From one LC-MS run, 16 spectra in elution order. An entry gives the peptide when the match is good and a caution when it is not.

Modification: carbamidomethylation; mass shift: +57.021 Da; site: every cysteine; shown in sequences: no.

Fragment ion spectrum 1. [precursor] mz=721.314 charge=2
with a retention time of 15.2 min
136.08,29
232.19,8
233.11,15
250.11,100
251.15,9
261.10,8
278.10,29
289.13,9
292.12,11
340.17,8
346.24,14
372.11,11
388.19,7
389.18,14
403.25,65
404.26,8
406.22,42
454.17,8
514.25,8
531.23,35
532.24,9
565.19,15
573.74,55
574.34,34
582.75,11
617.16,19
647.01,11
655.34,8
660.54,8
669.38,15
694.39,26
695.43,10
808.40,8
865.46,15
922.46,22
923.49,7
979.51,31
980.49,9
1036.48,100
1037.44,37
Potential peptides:
1. FSGNECIMVDNR (80%)
2. none of these (20%)
Neutral mass: 1440.613 Da
Peaks accounted for:
y2+ +NR 289.13
y7++ 454.17
y8+ +E 1036.48
b3+ +FSG 292.12
b4+ +N 406.22
b7+ +ECI 808.40
y5-NH3+ 617.16
b4-H2O+ 388.19
b4-NH3+ 389.18
b8-NH3+ 922.46
b8-NH3+ isotope 923.49
y8+ isotope 1037.44

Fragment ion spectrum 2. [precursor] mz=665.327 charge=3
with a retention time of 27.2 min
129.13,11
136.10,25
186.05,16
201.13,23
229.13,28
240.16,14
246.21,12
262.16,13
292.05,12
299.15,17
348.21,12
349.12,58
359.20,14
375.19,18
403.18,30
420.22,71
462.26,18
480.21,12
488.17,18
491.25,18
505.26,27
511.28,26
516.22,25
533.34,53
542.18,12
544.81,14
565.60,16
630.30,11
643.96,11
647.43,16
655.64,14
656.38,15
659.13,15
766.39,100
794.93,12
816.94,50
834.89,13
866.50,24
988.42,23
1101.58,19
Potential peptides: unassigned
Neutral mass: 1992.959 Da

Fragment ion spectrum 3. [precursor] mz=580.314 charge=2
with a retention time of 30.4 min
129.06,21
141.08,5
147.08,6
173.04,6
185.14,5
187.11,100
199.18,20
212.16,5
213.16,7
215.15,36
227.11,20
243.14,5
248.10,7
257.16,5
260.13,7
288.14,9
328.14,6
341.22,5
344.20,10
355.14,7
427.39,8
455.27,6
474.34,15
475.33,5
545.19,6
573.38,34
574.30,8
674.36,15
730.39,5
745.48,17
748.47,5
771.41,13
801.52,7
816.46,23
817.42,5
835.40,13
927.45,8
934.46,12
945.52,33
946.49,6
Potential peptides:
1. TLEAATPETVK (98%)
Modified residues: none | Elemental formula: C50H86N12O19 | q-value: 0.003 | Neutral mass: 1158.613 Da
Peaks accounted for:
y1+ +K 147.08
y5+ 573.38
y6+ +T 674.36
y7+ +A 745.48
y8+ +A 816.46
y9+ +E 945.52
b2+ +TL 215.15
b3+ +E 344.20
y1-H2O+ 129.06
y9-H2O+ 927.45
a2+ 187.11
y5+ isotope 574.30
y8+ isotope 817.42
y9+ isotope 946.49

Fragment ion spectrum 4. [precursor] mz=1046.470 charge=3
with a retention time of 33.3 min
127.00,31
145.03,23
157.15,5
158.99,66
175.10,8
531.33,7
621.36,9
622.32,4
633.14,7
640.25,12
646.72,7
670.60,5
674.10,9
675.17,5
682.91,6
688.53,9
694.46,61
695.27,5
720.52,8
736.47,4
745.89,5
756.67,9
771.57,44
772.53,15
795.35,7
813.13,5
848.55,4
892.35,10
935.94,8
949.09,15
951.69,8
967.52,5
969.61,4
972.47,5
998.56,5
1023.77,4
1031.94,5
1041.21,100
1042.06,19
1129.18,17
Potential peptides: no reliable match
Neutral mass: 3136.388 Da

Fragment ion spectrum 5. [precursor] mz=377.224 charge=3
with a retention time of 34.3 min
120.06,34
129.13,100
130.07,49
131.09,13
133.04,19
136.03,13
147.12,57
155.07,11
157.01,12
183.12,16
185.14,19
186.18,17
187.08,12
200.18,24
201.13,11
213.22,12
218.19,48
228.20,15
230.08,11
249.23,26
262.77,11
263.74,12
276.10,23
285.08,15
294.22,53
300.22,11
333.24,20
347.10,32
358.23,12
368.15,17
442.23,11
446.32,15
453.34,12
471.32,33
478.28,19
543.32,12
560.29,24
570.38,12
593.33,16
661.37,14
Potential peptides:
1. TGKLAVNLDAK (95%)
Modified residues: none | Elemental formula: C49H88N14O16 | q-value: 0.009 | Neutral mass: 1128.650 Da
Peaks accounted for:
y1+ +K 147.12
y2+ +A 218.19
y3+ +D 333.24
y4+ +L 446.32
y5+ +N 560.29
b5+ 471.32
b6+ +V 570.38
y1-H2O+ 129.13
y2-H2O+ 200.18
y5-NH3+ 543.32
b5-H2O+ 453.34

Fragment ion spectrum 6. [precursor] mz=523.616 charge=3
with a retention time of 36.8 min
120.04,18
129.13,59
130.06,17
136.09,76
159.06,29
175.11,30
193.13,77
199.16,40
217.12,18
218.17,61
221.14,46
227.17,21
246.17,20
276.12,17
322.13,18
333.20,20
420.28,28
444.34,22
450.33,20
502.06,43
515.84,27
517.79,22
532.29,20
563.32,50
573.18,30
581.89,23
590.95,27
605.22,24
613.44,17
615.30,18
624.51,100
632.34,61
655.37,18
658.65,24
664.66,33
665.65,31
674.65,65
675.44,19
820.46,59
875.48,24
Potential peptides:
1. GYTPFKTEIAKDAK (95%)
Modified residues: none | Elemental formula: C72H113N17O22 | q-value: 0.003 | Neutral mass: 1567.826 Da
Peaks accounted for:
y2+ +AK 218.17
y3+ +D 333.20
y5+ +AK 532.29
y8+ +TEI 875.48
y9++ +K 502.06
y11++ +PF 624.51
y12++ +T 674.65
y12+++ 450.33
b2+ +GY 221.14
b3+ +T 322.13
y1-H2O+ 129.13
a2+ 193.13
y4-NH3+ or y12-H2O+++ 444.34
prec-H2O+++ 517.79
imm F 120.04
imm Y 136.09

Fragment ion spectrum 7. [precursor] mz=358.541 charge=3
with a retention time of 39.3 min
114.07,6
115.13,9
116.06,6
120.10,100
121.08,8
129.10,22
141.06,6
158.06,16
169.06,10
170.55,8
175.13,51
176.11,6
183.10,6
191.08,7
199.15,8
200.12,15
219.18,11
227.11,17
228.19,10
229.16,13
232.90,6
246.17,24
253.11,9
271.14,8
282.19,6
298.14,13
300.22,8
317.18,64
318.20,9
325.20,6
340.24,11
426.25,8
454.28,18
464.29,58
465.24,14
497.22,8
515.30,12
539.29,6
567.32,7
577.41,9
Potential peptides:
1. AKAPELFAAR (95%)
Modified residues: none | Elemental formula: C49H80N14O13 | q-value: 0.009 | Neutral mass: 1072.601 Da
Peaks accounted for:
y1+ +R 175.13
y2+ +A 246.17
y3+ +A 317.18
y4+ +F 464.29
y5+ +L 577.41
b2+ +AK 200.12
b3+ +A 271.14
b5+ +PE 497.22
y1-NH3+ 158.06
y2-NH3+ 229.16
y3-NH3+ 300.22
b2-NH3+ 183.10
a4+ 340.24
imm F 120.10
y4+ isotope 465.24

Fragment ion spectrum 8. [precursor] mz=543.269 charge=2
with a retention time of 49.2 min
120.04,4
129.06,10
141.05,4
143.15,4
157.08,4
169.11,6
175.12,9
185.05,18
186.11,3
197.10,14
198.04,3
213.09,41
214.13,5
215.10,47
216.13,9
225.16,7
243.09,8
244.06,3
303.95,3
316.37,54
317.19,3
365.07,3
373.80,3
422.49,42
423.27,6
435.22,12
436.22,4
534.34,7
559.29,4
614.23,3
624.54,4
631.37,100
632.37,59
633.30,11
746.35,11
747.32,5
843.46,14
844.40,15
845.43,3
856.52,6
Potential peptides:
1. ELPDPVMER (99%)
Modified residues: none | Elemental formula: C46H76N12O16S | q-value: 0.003 | Neutral mass: 1084.523 Da
Peaks accounted for:
y1+ +R 175.12
y3+ +ME 435.22
y5+ +PV 631.37
y5++ 316.37
y6+ +D 746.35
y6++ 373.80
y7+ +P 843.46
y7++ 422.49
b2+ +EL 243.09
y1-H2O+ 157.08
y5-NH3+ 614.23
b2-H2O+ 225.16
a2+ 215.10
y3+ isotope 436.22
y6+ isotope 747.32

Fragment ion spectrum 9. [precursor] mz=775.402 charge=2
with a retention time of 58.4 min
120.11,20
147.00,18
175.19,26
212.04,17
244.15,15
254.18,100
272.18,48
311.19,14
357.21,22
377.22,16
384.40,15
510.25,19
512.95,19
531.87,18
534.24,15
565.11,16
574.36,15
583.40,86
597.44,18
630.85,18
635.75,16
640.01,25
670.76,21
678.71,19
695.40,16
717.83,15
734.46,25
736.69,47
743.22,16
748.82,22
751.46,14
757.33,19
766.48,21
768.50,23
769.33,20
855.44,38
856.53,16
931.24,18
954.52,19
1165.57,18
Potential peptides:
1. ASLLPNVSGSTGYQR (90%)
Modified residues: none | Elemental formula: C66H108N20O23 | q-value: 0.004 | Neutral mass: 1548.789 Da
Peaks accounted for:
y1+ +R 175.19
y7+ 768.50
y8+ +S 855.44
y9+ +V 954.52
y11+ +PN 1165.57
y11++ 583.40
y12++ +L 640.01
b3+ +ASL 272.18
b7+ 695.40
y7-NH3+ 751.46
y11-H2O++ 574.36
b3-H2O+ 254.18
a3+ 244.15
a4+ 357.21
prec-H2O++ 766.48
y8+ isotope 856.53

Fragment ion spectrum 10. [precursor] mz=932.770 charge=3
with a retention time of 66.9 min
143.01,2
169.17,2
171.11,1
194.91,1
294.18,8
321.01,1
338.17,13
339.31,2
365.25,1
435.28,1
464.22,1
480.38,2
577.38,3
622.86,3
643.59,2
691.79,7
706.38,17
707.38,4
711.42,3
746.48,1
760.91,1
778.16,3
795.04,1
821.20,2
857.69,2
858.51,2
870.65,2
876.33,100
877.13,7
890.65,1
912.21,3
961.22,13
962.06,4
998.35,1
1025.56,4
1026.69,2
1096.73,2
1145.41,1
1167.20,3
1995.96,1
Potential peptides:
1. VAPPVPADGYDRNAEPYYDPVGDYR (90%)
Modified residues: none | Elemental formula: C126H178N32O41 | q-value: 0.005 | Neutral mass: 2795.288 Da
Peaks accounted for:
y2+ +YR 338.17
y6+ 706.38
y10++ 622.86
y17++ 1025.56
y20++ +PAD 1167.20
y23+++ +PPV 876.33
b2+ +VA 171.11
b4+ +PP 365.25
a2+ 143.01
y6+ isotope 707.38

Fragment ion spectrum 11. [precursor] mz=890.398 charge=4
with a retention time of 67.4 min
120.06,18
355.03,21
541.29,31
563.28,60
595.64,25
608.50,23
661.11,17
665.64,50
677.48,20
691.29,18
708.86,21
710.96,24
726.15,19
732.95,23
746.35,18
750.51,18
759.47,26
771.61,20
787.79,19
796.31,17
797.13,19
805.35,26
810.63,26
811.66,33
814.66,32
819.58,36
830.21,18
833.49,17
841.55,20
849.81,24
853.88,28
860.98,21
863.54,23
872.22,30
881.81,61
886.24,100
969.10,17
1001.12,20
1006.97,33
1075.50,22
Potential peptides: not identified
Neutral mass: 3557.563 Da

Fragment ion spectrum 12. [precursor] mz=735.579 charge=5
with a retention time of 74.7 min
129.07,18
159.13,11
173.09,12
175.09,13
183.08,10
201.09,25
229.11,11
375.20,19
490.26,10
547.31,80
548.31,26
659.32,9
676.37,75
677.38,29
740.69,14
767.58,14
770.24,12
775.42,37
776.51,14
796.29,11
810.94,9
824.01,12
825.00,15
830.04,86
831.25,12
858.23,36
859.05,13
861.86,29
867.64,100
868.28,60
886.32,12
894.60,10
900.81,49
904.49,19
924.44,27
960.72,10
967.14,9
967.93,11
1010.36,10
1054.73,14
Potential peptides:
1. LTKNDSPQTQDGQGAKHHYLPLGLVAEVEGDTVR (90%)
Modified residues: none | Elemental formula: C158H253N47O54 | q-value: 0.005 | Neutral mass: 3672.859 Da
Peaks accounted for:
y1+ +R 175.09
y3+ +TV 375.20
y4+ +D 490.26
y5+ +G 547.31
y6+ +E 676.37
y7+ +V 775.42
y8+ +E 904.49
b4++ 229.11
b6+ +DS 659.32
b22+++ 810.94
b23+++ +G 830.04
b24+++ +L 867.64
b25+++ +V 900.81
b26+++ +A 924.44
y5+ isotope 548.31
y6+ isotope 677.38
y7+ isotope 776.51

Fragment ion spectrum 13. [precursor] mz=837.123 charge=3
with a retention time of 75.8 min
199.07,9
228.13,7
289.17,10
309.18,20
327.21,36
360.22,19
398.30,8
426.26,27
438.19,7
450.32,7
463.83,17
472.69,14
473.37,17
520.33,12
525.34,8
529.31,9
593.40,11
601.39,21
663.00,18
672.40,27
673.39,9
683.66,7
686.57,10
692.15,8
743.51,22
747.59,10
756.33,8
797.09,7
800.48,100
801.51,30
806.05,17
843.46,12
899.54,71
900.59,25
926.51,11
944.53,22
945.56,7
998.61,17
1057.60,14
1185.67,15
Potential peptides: unidentified
Neutral mass: 2508.347 Da

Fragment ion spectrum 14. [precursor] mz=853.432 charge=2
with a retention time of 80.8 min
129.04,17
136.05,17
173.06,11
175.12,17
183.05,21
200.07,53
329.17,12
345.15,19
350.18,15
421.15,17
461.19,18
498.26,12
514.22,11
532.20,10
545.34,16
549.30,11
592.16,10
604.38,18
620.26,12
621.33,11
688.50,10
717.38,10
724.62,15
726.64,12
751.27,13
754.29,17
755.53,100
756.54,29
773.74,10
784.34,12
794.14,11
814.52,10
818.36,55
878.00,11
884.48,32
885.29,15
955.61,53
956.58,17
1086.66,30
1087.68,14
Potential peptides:
1. AQYDAAMAEPLGTVLR (99%)
Modified residues: none | Elemental formula: C74H120N20O24S | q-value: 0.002 | Neutral mass: 1704.849 Da
Peaks accounted for:
y1+ +R 175.12
y5+ 545.34
y7+ +PL 755.53
y8+ +E 884.48
y9+ +A 955.61
y10+ +M 1086.66
y15++ 818.36
b2+ +AQ 200.07
b5+ +YDA 549.30
b6+ +A 620.26
b7+ +M 751.27
b2-NH3+ 183.05
b3-H2O+ 345.15
b4-NH3+ 461.19
b5-NH3+ 532.20
imm Y 136.05
y7+ isotope 756.54
y8+ isotope 885.29
y9+ isotope 956.58
y10+ isotope 1087.68

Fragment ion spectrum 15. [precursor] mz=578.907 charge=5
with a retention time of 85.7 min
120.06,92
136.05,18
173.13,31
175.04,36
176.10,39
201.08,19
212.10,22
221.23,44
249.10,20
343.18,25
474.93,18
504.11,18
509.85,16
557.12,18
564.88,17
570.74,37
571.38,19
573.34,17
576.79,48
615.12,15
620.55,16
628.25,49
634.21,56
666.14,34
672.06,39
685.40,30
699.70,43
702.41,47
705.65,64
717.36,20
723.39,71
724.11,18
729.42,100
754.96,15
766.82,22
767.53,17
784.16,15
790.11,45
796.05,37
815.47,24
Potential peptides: none found
Neutral mass: 2889.499 Da

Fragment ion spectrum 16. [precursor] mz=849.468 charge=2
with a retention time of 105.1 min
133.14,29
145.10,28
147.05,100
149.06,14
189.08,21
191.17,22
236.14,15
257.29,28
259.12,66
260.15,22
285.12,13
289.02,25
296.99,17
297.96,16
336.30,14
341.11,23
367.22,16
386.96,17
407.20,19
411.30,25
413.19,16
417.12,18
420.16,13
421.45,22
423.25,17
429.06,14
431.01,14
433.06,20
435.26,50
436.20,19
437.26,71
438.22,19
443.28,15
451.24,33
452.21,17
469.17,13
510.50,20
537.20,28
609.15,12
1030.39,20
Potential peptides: no confident match
Neutral mass: 1696.921 Da

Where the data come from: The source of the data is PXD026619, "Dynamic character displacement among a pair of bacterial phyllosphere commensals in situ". Species in the dataset: Rhizobium sp. Leaf68 and Sphingomonas sp. Leaf257. Two leaf commensal bacteria, Sphingomonas Leaf257 and Rhizobium Leaf68, were recovered from Arabidopsis phyllosphere after mono- or co-colonization and their proteomes compared. Growth on agar served as a reference to in planta conditions. The aim was to test whether co-occurrence shifts proteome allocation. enzyme=trypsin. The fragmentation method was HCD, and the measurements were made on Orbitrap Fusion. MS2 resolution: low (0.5 m/z tolerance).